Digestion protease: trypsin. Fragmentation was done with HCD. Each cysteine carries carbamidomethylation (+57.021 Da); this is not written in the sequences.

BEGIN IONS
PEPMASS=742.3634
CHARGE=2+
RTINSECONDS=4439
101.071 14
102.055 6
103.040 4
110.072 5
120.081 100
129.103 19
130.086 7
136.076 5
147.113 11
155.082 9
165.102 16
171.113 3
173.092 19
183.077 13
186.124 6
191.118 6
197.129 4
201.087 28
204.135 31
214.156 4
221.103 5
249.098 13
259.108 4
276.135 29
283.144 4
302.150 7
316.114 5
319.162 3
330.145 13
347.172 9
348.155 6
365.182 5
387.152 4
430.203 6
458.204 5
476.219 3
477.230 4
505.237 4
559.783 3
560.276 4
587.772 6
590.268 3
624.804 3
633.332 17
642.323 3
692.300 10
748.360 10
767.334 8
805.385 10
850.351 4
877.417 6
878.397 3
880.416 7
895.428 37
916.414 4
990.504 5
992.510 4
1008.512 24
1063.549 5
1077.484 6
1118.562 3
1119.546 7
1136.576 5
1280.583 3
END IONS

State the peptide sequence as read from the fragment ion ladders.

Precursor neutral mass is 1482.712 Da (m/z 742.3634, charge state 2+).

y ions, from the C-terminus, starting at water plus a proton (19.018):
y1 147.113: +128.095 = K
y2 204.135: +57.022 = G
y3 319.162: +115.027 = D
y5 477.230: +158.068 = possibly A + S, or G + T
y6 633.332: +156.102 = R
y7 748.360: +115.028 = D
y8 895.428: +147.068 = F
y9 1008.512: +113.084 = L/I
y10 1136.576: +128.064 = Q
Remainder from the last y ion to MH+: 347.14 = an open gap

b series, read from the N-terminus, starting from a proton (1.007):
b2 201.087: +200.080 = possibly A + E
b3 348.155: +147.068 = F
b4 476.219: +128.064 = Q
b(n) 1280.583: +804.364 = an open gap
Delta mass, final b ion to full peptide (MH+ minus water): 185.13 = possibly G + K

Sequence with mass gaps: <gap 200.080>FQLFDR<gap 158.068>DGK. L stands for leucine or isoleucine, which have the same mass.

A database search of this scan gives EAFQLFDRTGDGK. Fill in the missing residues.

Gap 200.080 -> EA (200.080)
Gap 158.068 -> TG (158.069)
The peptide's calculated mass is 1482.710 Da.

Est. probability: 0.99
Fragment ions: imm F (120.081) | y8 (895.428) | y2 (204.135) | int FQ (276.135) | b2 (201.087) | y9 (1008.512) | y1-H2O (129.103) | a2 (173.092) | y6 (633.332) | imm Q (101.071) | b2-H2O (183.077) | b3-H2O (330.145) | y1 (147.113) | y7 (748.360) | int AFQ (347.172) | y10-NH3 (1119.546) | y1-NH3 (130.086) | int DRTG (430.203) | y2-H2O (186.124) | y8-H2O (877.417) | b3 (348.155) | a1 (102.055) | y10 (1136.576) | y9-H2O (990.504) | b4-H2O (458.204) | y5 (477.230) | y10-NH3²⁺ (560.276) | b4 (476.219) | y11²⁺ (642.323) | y8-NH3 (878.397) | y3 (319.162) | b11 (1280.583) | y10-H2O (1118.562) | y10-H2O²⁺ (559.783)